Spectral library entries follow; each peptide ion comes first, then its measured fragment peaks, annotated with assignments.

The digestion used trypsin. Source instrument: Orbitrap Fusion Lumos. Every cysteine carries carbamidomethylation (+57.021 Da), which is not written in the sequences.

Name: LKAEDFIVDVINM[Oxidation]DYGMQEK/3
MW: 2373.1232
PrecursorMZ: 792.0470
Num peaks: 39
110.76 6
120.08 16 imm. F
129.10 48 y1-H2O
136.08 11 imm. Y
140.37 8
147.11 16 y1
187.11 11 int VD-CO
215.10 18 int VD
228.14 17 int IN
242.19 15 b2
258.11 12 int QE
258.14 15 y2-H2O
276.16 13 y2
288.20 12
316.11 13 int AED
376.18 10
377.11 12 int NM[Oxidation]D
386.20 18 y3-H2O
387.19 26 y3-NH3
463.18 19
535.26 23 y4
557.30 12 b5
566.22 12 y9++
576.27 11
592.28 42 y5
704.36 41 b6
705.37 13
755.34 72 y6
775.44 19
817.45 52 b7
870.37 49 y7
905.52 14
918.46 13
1017.39 16
1031.54 100 b9
1050.41 13
1067.45 31 y9-CH4SO
1130.61 39 b10
1131.43 31
ID confidence: 99%

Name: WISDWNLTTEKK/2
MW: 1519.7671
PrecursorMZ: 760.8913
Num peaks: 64
129.10 12 y1-H2O
130.06 8
130.09 2 y1-NH3
132.08 4
136.08 3
141.10 3
143.12 1
147.11 5 y1
159.09 35 imm. W
170.06 5
187.09 11
198.13 2
200.14 13
201.12 2 int IS
203.07 1 int SD
210.13 2
227.15 10
240.13 4
255.15 35
257.20 2 y2-H2O
272.18 100 a2
275.21 7 y2
283.14 4
284.10 2
300.17 11 b2
301.13 3 int WN
314.13 2 int TTE-H2O
324.17 2
332.14 1 int TTE
352.17 2
370.18 2
386.24 3 y3-H2O
387.20 2 b3
389.15 2 int SDW
404.25 2 y3
467.19 3
502.23 1 b4
503.19 5 int SDWN
505.30 10 y4
529.24 1 int DWNL
606.34 14 y5
611.31 3 y10++
616.27 5
643.29 1
673.32 1
700.29 2
717.32 2
719.43 7 y6
833.47 16 y7
911.40 2
912.37 2
929.40 2
1002.53 2 y8-NH3
1016.48 2 b8
1019.55 19 y8
1056.61 1
1093.51 2
1134.55 8
1135.59 3
1177.55 1
1203.59 10 y10-H2O
1221.61 72 y10
1334.70 10 y11
1503.75 3
ID confidence: 99%

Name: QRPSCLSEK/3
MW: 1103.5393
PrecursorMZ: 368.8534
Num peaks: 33
110.07 6
116.02 18
129.10 23 y1-H2O
130.09 23 y1-NH3
133.04 11 imm. C(cam)
147.11 26 y1
175.12 48
186.94 5
189.08 5
212.93 10
212.96 66
230.97 100
235.13 6 b4++
248.98 7
258.14 19 y2-H2O
268.14 38 b2-NH3
276.15 6 y2
290.94 7
290.97 21
292.14 9
351.21 9
363.19 30 y3
405.97 5
451.24 7 b4-H2O
452.22 10 b4-NH3
469.25 24 b4
476.27 11 y4
520.26 6
521.24 7
584.26 14
612.26 9 b5-NH3
613.26 9
629.28 7 b5
ID confidence: 99%